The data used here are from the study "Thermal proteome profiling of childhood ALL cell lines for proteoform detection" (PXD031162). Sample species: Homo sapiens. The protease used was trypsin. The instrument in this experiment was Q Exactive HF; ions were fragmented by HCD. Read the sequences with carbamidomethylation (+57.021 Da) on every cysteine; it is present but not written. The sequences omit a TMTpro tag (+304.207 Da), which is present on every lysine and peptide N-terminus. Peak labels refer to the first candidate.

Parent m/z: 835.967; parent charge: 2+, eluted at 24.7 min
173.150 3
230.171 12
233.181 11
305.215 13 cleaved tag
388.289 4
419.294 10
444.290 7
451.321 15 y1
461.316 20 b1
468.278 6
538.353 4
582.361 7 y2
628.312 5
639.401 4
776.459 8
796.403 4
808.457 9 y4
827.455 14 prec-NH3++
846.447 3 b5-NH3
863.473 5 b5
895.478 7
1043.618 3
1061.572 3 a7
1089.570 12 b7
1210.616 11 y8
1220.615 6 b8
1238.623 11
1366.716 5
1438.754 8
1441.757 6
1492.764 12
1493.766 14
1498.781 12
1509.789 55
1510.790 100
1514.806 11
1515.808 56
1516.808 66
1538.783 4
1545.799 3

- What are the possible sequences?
  RPMSSPEMK
Confidence: 99%
Close rivals: none

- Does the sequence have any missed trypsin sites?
  No, none.

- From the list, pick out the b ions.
  b1, b5, b7 and b8.

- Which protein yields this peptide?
  Host cell factor 1 (HCFC1, P51610), residues 2016 to 2024.